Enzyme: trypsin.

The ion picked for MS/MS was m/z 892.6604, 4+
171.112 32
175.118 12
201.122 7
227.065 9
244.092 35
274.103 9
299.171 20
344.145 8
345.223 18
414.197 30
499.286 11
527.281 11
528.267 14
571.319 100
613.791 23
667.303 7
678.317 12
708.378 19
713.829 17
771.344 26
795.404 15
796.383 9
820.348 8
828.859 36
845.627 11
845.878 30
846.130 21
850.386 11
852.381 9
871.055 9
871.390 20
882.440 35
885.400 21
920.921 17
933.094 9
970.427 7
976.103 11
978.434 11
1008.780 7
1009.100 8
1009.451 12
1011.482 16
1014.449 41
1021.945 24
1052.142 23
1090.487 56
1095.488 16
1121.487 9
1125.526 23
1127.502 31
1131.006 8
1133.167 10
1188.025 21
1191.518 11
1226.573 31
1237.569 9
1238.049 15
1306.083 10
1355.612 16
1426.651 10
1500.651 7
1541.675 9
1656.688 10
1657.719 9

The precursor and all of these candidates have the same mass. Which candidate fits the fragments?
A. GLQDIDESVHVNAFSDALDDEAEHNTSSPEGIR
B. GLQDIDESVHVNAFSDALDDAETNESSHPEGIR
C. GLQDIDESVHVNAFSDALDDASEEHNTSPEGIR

Option B, GLQDIDESVHVNAFSDALDDAETNESSHPEGIR.

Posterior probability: 99%
Peak assignments: {"y1": 175.118, "y3": 345.223, "y5": 571.319, "y6": 708.378, "y7": 795.404, "y8": 882.440, "y9": 1011.482, "y10": 1125.526, "y11": 1226.573, "y11++": 613.791, "y12": 1355.612, "y12++": 678.317, "y13": 1426.651, "y13++": 713.829, "y14": 1541.675, "y15": 1656.688, "y15++": 828.859, "y16++": 885.400, "y17++": 920.921, "y18++": 978.434, "y19++": 1021.945, "y20++": 1095.488, "y21++": 1131.006, "y22++": 1188.025, "y23++": 1237.569, "y24++": 1306.083, "y24+++": 871.055, "y26+++": 933.094, "y27+++": 976.103, "y28+++": 1014.449, "y29+++": 1052.142, "y30+++": 1090.487, "y31+++": 1133.167, "b2": 171.112, "b3": 299.171, "b4": 414.197, "b5": 527.281, "b7": 771.344, "y15-NH3++": 820.348, "a5": 499.286, "int(QD)": 244.092, "int(SDA)": 274.103, "int(DID)": 344.145, "y24+++ isotope": 871.390}